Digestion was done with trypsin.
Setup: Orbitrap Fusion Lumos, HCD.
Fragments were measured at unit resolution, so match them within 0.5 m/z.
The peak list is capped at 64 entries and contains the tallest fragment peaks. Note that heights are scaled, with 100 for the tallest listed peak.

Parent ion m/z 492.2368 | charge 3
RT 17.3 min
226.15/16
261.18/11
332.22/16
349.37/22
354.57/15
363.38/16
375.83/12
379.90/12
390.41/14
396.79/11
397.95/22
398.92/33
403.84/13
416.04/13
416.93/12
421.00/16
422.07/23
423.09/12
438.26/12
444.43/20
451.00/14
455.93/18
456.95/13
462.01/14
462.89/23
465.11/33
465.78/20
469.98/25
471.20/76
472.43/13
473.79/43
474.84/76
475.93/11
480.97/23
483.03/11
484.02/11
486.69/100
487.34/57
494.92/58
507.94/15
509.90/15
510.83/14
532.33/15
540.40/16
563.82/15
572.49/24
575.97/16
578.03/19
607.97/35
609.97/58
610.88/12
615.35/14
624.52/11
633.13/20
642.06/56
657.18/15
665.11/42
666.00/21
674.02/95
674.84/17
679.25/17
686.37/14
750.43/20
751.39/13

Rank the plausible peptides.
KKDDTHAM[Oxidation]AEANK
Confidence: 0.99

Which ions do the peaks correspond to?
y2 261.18, y3 332.22, b6++ 363.38, y7++ 375.83, b7++ 398.92, y8++ 444.43, b4 487.34, y9++ 494.92, b9++ 507.94, y5 532.33, b10++ 572.49, b11++ 607.97, y11++ 609.97, b12++ 665.11, y12++ 674.02, y6 679.25, y7 750.43, y7 13C 751.39